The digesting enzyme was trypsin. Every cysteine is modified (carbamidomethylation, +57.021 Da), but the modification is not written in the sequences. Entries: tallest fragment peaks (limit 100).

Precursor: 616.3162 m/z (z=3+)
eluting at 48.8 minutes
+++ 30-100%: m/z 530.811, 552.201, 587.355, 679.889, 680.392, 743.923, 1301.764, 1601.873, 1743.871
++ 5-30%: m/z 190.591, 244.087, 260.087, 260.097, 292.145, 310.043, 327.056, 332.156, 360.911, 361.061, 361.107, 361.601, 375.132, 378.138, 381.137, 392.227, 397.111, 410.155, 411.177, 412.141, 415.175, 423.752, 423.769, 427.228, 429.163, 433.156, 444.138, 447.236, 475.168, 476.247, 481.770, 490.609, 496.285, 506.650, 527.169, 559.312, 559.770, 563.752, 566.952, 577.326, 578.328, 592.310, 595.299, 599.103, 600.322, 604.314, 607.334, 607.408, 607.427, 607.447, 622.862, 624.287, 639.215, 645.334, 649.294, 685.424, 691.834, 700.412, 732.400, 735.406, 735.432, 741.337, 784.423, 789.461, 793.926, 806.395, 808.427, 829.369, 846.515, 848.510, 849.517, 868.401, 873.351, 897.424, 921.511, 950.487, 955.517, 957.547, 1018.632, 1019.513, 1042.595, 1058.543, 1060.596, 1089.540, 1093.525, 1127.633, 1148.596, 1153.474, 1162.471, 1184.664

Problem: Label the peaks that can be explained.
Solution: y15 at 1601.873, y13(2+) 13C at 680.392, y14(2+) at 743.923, y12 at 1301.764, y13(2+) at 679.889, y10(2+) at 587.355, y9(2+) at 530.811, y14(3+) at 496.285, b15-18(2+) at 806.395, y7(2+) at 423.769, y14-17(2+) at 735.406, y9-18 at 1042.595, y7 at 846.515, y11(2+) at 622.862, b9-18 at 868.401, y9 at 1060.596, y5 at 577.326, internal MDQ at 375.132

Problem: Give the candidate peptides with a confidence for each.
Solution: NMDQGGAIVDLRPYVAK
Match probability: 99%